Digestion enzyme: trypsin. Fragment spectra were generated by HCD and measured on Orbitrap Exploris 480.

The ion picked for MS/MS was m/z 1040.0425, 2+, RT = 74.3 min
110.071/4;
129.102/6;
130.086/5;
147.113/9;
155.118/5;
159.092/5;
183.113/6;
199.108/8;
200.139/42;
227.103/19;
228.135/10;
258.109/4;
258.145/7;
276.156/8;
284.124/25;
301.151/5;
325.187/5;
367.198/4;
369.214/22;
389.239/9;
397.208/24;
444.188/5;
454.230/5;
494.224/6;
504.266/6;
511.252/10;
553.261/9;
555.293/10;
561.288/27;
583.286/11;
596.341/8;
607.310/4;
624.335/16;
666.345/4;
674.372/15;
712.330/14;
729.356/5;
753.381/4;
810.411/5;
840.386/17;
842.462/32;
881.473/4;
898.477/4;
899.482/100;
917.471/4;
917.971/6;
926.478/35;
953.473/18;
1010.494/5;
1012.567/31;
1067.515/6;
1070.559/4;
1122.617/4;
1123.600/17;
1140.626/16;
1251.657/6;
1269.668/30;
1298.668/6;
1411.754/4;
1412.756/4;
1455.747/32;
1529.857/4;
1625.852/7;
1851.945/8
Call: NLPEGLWEQIGPALGDIEK
Confidence in the match: 0.99
Alternative assignments: -
PTMs: none
Precursor mass error: +1.0 ppm
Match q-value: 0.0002
Precursor neutral mass: 2078.070 Da
Explained peaks:
y1	147.113
y2	276.156
y3	389.239
y4	504.266
y5	561.288
y6	674.372
y8	842.462
y9	899.482
y10	1012.567
y11	1140.626
y12	1269.668
y13	1455.747
y15	1625.852
y17	1851.945
y17++	926.478
b2	228.135
b3	325.187
b4	454.230
b5	511.252
b6	624.335
b7	810.411
b9	1067.515
y1-H2O	129.102
y1-NH3	130.086
y2-H2O	258.145
y9-H2O	881.473
y11-H2O	1122.617
y11-NH3	1123.600
y12-H2O	1251.657
y17-H2O++	917.471
y17-NH3++	917.971
b5-NH3	494.224
b6-NH3	607.310
a2	200.139
a6	596.341
PE-CO internal	199.108
PE internal	227.103
EQ internal	258.109
PEG internal	284.124
LPEG internal	397.208
WEQ internal	444.188
PEGLW internal	583.286
PEGLWE internal	712.330
imm(W)	159.092